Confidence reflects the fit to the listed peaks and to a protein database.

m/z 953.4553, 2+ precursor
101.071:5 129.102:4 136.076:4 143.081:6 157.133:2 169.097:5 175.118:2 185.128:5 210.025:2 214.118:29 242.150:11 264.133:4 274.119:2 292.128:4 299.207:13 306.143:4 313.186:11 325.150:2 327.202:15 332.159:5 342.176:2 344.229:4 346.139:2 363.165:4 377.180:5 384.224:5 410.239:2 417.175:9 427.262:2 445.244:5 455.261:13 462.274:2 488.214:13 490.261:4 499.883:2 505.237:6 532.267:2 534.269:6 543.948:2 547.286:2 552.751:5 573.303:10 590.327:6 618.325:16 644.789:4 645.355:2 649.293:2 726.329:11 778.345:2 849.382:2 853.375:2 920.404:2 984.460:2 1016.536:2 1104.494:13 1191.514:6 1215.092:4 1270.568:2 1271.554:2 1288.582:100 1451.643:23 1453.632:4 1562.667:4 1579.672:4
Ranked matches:
#1 AAALQYPSPSAAQ[Deamidated]DMVER (99%)
Calculated mass: 1904.8938 Da
Bond coverage: 13 of 17
Source protein: Breast cancer anti-estrogen resistance protein 1 (BCAR1, P56945)
Protein's organism: Homo sapiens
Observed mass: 1904.896 Da
Order not shown by the fragments: P9-S10, M15-E17
What each peak is:
101.071 5 imm(Q)
129.102 4 ?
136.076 4 imm(Y)
143.081 6 b2
157.133 2 internal AL-CO
169.097 5 ?
175.118 2 y1
185.128 5 internal AL
210.025 2 ?
214.118 29 b3
242.150 11 internal LQ
264.133 4 internal QY-CO
274.119 2 ?
292.128 4 internal QY
299.207 13 a4
306.143 4 ?
313.186 11 internal ALQ
325.150 2 ?
327.202 15 b4
332.159 5 ?
342.176 2 ?
344.229 4 ?
346.139 2 ?
363.165 4 ?
377.180 5 ?
384.224 5 internal AALQ
410.239 2 ?
417.175 9 ?
427.262 2 a5
445.244 5 ?
455.261 13 b5
462.274 2 ?
488.214 13 ?
490.261 4 ?
499.883 2 ?
505.237 6 ?
532.267 2 ?
534.269 6 y4
543.948 2 ?
547.286 2 ?
552.751 5 y10^2
573.303 10 ?
590.327 6 a6
618.325 16 b6
644.789 4 y12^2
645.355 2 ?
649.293 2 y5
726.329 11 y13^2
778.345 2 y6
849.382 2 y7
853.375 2 ?
920.404 2 y8
984.460 2 ?
1016.536 2 ?
1104.494 13 y10
1191.514 6 y11
1215.092 4 ?
1270.568 2 y12-H2O
1271.554 2 y12-NH3
1288.582 100 y12
1451.643 23 y13
1453.632 4 ?
1562.667 4 y14-NH3
1579.672 4 ?

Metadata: Sample organism: Homo sapiens. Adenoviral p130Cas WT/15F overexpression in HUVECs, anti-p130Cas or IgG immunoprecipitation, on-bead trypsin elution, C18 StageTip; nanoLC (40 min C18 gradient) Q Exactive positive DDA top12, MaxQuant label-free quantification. Digestion was done with trypsin. The data were collected using HCD fragmentation.